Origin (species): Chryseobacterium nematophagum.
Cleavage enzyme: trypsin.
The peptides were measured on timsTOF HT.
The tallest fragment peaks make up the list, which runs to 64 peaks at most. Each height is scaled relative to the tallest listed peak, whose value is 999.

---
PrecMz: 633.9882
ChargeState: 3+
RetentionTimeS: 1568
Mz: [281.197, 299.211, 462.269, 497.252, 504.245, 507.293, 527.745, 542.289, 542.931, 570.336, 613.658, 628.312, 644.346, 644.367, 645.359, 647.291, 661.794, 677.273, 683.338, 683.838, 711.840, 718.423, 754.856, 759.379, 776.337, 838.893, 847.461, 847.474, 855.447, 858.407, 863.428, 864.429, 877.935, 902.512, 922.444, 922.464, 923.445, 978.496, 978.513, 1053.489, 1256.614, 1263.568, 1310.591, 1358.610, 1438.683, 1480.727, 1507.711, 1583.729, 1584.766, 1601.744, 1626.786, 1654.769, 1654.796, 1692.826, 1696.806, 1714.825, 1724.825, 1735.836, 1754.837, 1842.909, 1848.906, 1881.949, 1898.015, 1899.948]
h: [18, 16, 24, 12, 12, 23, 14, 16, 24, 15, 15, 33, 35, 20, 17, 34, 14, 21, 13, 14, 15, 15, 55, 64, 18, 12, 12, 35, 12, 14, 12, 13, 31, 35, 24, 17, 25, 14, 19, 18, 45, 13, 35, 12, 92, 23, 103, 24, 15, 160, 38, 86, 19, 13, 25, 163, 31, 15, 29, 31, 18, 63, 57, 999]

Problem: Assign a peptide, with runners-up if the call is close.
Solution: GKLYKQEMYDHNFVK - near certain

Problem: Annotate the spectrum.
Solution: 507.29 -> y4, 644.35 -> y5, 759.38 -> y6, 922.44 -> y7, 1053.49 -> y8, 1310.59 -> y10, 1438.68 -> y11, 1601.74 -> y12, 1714.83 -> y13, 1842.91 -> y14, 299.21 -> b3, 462.27 -> b4, 718.42 -> b6, 847.46 -> b7, 978.51 -> b8, 1256.61 -> b10, 1507.71 -> b12, 1654.77 -> b13, 647.29 -> y10-17^2, 1583.73 -> y12-18, 1696.81 -> y13-18, 281.20 -> b3-18, 1735.84 -> b14-18, 1626.79 -> a13, 628.31 -> prec-17^3, 1899.95 -> prec, 923.45 -> y7 isotope

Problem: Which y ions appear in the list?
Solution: y4, y5, y6, y7, y8, y10, y11, y12, y13 and y14.

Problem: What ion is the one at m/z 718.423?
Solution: The ion observed at m/z 718.423 is b6. It represents the first 6 residues (GKLYKQ), charge 1+.

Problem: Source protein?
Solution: RHS repeat protein (D1632_15390, A0A3M7L862), residues 703 to 717.

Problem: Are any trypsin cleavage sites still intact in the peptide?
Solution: Count: 2. Location: after K2 and K5.